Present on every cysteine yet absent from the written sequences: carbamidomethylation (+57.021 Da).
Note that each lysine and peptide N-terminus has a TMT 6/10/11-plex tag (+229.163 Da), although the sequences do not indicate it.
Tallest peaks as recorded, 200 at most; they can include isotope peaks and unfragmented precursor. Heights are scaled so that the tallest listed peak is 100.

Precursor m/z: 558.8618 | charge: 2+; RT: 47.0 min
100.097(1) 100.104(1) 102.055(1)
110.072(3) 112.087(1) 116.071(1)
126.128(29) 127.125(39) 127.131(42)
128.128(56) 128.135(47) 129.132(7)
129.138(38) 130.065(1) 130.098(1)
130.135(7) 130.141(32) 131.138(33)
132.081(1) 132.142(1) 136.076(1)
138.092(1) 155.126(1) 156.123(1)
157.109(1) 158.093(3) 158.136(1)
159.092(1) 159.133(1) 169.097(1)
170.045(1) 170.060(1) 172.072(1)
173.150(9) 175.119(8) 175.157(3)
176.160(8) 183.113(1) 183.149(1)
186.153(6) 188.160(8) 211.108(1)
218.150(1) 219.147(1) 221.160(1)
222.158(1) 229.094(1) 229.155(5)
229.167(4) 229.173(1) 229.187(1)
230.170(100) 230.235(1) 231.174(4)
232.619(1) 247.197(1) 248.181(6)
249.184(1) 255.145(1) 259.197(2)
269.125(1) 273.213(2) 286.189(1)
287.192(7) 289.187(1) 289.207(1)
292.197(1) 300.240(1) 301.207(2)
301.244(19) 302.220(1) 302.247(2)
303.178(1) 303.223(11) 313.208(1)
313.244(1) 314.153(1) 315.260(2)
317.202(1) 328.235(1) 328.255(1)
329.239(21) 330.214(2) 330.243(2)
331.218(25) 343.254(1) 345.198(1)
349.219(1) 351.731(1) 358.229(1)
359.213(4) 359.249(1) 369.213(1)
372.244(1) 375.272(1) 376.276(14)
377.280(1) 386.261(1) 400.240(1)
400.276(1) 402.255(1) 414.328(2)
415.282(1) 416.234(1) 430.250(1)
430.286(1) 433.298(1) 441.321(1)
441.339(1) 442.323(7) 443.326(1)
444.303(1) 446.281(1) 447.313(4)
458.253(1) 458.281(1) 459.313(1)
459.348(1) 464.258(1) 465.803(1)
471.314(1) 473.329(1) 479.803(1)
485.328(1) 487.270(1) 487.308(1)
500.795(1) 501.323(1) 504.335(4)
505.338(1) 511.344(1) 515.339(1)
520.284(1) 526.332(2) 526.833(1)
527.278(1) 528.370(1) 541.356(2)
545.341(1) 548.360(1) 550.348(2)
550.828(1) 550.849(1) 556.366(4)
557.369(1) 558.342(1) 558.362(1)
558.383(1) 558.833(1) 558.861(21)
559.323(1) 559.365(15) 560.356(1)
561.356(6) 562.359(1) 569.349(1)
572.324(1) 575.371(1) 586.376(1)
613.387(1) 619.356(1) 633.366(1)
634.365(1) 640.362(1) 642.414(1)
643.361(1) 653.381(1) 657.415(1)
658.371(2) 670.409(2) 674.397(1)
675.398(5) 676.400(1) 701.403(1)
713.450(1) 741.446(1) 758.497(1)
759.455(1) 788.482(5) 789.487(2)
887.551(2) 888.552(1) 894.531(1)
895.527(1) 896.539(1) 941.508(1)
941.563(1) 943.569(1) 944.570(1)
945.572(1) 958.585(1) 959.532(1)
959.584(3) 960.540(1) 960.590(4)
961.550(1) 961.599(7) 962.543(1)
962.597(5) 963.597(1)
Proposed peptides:
1. VLNGGAK 0.99
Mods: only the fixed ones; Elemental formula: C44[13C]8H91N11[15N]2O13; Precursor mass error: +2.0 ppm; Share of listed intensity explained: 73%; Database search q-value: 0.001; Neutral mass: 1115.709 Da
Annotation:
- 126.128: tag reporter
- 127.125: tag reporter
- 127.131: tag reporter
- 128.128: tag reporter
- 128.135: tag reporter
- 129.132: tag reporter
- 129.138: tag reporter
- 130.135: tag reporter
- 130.141: tag reporter
- 131.138: tag reporter
- 132.142: tag reporter iso1
- 229.094: internal NGG
- 230.170: cleaved tag
- 231.174: cleaved tag iso1
- 301.244: a1
- 302.247: a1 iso1
- 329.239: b1
- 330.243: b1 iso1
- 359.249: y1-NH3
- 376.276: y1
- 377.280: y1 iso1
- 414.328: a2
- 430.286: y2-NH3
- 442.323: b2
- 443.326: b2 iso1
- 447.313: y2
- 487.308: y3-NH3
- 504.335: y3
- 505.338: y3 iso1
- 528.370: a3
- 550.348: precursor-NH3++
- 550.849: precursor-NH3++ iso1
- 556.366: b3
- 557.369: b3 iso1
- 558.861: precursor++
- 559.365: precursor++ iso1
- 561.356: y4
- 562.359: y4 iso1
- 613.387: b4
- 642.414: a5
- 653.381: b5-NH3
- 658.371: y5-NH3
- 670.409: b5
- 675.398: y5
- 676.400: y5 iso1
- 713.450: a6
- 741.446: b6
- 788.482: y6
- 789.487: y6 iso1

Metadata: The sample was taken from Emiliania huxleyi. Digestion of the proteins employed trypsin. Peptides were fragmented with HCD and the spectra were recorded on Q Exactive HF.